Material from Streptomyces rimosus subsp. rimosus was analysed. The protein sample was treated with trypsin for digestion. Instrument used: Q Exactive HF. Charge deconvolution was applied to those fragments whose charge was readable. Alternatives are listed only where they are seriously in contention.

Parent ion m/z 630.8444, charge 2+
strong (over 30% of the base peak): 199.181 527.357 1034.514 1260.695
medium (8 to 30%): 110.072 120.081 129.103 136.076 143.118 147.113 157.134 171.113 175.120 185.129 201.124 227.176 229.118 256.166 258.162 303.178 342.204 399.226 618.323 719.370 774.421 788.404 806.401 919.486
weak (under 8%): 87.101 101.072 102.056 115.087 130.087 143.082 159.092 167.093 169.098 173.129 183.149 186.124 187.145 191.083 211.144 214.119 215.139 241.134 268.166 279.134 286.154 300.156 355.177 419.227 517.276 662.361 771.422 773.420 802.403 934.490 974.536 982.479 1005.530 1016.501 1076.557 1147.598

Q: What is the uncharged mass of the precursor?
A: Applying (m/z − 1.00728) × 2 yields 1259.674 Da.

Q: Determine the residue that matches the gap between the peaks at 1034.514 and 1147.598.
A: Taking the difference yields 113.084, in agreement with leucine or isoleucine (L/I), residue mass 113.084.

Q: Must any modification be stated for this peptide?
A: No, nothing to report.

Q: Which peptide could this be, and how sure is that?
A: IIDLSTTVDAGR
ID confidence: very strong

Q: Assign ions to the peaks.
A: y1+ (175.120); a2+ (199.181); b2+ (227.176); y3-NH3+ (286.154); y3+ (303.178); b3+ (342.204); y5+ (517.276); y6+ (618.323); y7+ (719.370); y8+ (806.401); y9+ (919.486); y10-H2O+ (1016.501); y10+ (1034.514); y11+ (1147.598)

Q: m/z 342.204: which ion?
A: At m/z 342.204: b3+, corresponding to the first 3 residues (IID), charge 1+.

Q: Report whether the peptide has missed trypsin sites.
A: No, none.